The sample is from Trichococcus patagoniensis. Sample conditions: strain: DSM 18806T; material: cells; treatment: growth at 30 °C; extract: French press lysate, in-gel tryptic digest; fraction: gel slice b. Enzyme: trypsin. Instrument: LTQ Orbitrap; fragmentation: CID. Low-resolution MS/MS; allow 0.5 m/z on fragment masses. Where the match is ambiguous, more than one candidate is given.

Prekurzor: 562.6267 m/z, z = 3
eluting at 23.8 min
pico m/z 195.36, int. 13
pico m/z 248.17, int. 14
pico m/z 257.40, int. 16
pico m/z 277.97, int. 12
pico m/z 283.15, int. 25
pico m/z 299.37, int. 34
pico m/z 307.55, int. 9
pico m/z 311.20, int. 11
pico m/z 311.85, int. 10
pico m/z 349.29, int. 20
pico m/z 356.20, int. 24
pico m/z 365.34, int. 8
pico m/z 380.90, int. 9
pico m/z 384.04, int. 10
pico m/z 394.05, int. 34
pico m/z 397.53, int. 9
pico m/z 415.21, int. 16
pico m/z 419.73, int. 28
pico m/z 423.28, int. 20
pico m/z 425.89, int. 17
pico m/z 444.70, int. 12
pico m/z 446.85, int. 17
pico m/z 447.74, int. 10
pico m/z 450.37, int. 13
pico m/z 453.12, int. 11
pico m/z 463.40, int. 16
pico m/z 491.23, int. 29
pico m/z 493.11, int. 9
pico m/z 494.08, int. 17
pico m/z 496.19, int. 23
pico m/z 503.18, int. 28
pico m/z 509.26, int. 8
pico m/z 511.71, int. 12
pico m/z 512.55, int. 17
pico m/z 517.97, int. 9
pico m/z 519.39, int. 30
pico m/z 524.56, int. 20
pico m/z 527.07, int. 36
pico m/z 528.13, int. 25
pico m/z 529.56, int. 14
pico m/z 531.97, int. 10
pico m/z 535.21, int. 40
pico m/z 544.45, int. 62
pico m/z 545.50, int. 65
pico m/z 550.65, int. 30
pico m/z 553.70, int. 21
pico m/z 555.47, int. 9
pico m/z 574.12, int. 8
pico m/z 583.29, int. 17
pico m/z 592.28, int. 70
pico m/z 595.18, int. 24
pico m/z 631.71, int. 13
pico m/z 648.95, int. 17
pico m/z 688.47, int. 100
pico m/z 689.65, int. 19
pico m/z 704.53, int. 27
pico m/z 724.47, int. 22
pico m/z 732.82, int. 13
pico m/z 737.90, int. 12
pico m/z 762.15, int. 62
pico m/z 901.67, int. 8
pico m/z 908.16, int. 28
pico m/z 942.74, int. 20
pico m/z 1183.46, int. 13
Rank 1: YFSTTRGEIGAINTR 98%
Modified residues: none
Monoisotopic mass: 1684.8533 Da
Intensity explained: 25%
Bond coverage: 4 of 14
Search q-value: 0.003
Protein: Glycosyl transferase family 1 (C8U37_10243, A0A2T5IQ76)
Position in protein: 203-217
Organism: Trichococcus patagoniensis
Observed mass: 1684.858 Da
Order not fixed by the main ion series: S3-A11, N13-R15
Assignments:
a2	283.15
b2	311.20
y4	503.18
b9-H2O^2+	519.39
b11^2+	592.28
b12^2+	648.95
y13^2+	688.47
y14^2+	762.15
b11	1183.46